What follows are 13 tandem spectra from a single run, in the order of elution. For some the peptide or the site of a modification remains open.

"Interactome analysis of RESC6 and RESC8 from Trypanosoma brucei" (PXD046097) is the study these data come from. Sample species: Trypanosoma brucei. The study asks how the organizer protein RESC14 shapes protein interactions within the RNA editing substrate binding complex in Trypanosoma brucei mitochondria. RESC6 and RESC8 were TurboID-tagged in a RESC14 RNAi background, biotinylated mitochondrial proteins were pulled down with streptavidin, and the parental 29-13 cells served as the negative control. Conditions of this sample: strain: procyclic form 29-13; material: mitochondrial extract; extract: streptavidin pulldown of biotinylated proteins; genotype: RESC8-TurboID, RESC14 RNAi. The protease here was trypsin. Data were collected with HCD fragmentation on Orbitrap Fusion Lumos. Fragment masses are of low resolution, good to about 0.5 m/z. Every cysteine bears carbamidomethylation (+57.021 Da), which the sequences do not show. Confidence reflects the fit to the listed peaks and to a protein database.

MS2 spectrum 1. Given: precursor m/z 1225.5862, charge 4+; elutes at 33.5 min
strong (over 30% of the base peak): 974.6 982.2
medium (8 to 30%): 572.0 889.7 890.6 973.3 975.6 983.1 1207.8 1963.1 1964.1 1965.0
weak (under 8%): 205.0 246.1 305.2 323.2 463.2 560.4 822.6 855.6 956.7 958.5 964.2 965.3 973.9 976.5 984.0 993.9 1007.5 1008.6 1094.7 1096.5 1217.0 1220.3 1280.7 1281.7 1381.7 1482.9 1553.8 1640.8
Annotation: -
What it could be: no confident match

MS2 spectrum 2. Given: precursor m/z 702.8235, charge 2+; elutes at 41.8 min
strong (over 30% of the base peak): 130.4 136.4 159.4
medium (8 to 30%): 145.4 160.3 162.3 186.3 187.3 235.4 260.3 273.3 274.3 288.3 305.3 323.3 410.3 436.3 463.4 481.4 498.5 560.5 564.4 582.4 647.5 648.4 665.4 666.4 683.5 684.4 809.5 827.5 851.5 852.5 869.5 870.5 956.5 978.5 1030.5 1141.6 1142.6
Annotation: -
What it could be: unassigned

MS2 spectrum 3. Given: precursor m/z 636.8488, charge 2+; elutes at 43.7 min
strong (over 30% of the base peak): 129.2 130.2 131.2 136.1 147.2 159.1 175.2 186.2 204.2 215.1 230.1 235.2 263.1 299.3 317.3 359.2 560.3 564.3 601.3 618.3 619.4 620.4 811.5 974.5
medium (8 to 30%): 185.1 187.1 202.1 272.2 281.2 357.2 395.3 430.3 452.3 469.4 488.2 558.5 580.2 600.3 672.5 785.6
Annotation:
175.2  y1+ +R
359.2  y3+ +IA
488.2  y4+ +E
672.5  y6+ +AL
785.6  b8+
601.3  y5+ or b6+
What it could be: {"DLSVADALEIAR": 0.60}

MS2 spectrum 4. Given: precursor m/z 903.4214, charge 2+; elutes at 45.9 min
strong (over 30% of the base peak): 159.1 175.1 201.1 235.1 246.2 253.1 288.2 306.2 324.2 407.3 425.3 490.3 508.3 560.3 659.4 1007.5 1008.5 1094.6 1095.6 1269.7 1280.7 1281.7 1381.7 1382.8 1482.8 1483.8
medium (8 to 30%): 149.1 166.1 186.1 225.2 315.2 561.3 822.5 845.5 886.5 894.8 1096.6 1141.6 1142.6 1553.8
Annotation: -
What it could be: no peptide assigned

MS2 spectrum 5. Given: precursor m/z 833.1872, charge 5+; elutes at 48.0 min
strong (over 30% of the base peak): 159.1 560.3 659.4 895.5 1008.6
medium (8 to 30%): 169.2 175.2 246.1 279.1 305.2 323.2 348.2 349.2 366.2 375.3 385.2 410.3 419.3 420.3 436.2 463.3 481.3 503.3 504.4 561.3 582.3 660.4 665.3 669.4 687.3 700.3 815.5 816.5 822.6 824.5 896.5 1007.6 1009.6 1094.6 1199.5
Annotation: -
What it could be: none found

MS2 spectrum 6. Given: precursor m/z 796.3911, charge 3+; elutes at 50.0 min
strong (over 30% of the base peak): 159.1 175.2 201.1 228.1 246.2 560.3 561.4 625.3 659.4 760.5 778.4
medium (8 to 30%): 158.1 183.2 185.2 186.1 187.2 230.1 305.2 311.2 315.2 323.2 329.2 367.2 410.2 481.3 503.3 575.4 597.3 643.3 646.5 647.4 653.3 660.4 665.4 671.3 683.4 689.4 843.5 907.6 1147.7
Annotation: -
What it could be: not identified

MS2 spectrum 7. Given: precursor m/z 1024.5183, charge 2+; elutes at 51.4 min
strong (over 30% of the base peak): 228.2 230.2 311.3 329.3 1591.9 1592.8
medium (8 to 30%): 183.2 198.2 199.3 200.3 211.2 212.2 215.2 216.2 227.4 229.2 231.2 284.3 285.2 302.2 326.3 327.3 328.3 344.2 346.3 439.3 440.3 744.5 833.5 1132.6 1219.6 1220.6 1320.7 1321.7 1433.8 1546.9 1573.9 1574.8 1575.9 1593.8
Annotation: -
What it could be: no peptide assigned

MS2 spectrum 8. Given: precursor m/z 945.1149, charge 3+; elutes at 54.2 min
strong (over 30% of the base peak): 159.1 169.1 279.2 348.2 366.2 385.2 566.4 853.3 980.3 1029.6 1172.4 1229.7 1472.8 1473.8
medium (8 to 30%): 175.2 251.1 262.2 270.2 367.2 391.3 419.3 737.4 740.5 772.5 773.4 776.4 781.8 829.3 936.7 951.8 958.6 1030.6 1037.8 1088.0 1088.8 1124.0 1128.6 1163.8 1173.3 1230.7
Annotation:
175.2  y1+ +R
772.5  b9+
829.3  b10+ +G
737.4  b18++
1088.0  b27++
What it could be: {"GNKTGGTGVGNSGGASGNETGSGGVGGGNANKR": 0.90}
Protein: Cleavage and polyadenylation specificity factor subunit 5 (Tb07.27M11.990, Q57WN8); Taxon: Trypanosoma brucei

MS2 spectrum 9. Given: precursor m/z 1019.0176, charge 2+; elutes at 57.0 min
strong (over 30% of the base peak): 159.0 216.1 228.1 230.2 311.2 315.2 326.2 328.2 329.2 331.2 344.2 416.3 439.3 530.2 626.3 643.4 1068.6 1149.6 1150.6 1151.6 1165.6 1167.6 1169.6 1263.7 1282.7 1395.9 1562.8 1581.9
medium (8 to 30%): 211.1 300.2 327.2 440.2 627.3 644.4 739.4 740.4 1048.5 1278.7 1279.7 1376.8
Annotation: -
What it could be: unknown

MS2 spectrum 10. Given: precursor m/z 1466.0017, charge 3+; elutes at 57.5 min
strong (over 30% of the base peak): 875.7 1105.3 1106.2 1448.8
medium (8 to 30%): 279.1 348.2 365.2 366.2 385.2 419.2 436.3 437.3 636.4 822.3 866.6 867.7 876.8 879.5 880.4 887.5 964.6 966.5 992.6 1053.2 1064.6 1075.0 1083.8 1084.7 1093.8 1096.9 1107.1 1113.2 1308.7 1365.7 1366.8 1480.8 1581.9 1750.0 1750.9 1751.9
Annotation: -
What it could be: not identified

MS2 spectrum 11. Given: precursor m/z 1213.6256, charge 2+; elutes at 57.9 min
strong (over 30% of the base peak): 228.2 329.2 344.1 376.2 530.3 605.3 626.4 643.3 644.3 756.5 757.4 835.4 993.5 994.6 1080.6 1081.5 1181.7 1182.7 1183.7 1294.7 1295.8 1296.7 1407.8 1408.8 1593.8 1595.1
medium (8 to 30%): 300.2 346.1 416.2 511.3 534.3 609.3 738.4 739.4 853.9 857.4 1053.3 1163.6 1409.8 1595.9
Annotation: -
What it could be: no reliable match

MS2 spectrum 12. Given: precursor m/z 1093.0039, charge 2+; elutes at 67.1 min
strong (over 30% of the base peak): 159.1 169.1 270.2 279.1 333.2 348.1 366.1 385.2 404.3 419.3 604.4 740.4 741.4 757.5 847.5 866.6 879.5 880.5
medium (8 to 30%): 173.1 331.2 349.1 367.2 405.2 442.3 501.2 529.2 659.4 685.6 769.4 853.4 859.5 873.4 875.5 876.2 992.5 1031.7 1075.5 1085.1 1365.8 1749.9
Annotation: -
What it could be: no confident match

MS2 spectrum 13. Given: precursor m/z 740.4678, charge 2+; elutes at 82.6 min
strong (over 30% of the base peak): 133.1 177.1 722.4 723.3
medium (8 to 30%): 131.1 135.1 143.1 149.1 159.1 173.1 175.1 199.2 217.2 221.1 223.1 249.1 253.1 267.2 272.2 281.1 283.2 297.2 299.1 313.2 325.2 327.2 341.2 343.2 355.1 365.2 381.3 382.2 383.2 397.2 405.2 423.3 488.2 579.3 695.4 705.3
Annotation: -
What it could be: unidentified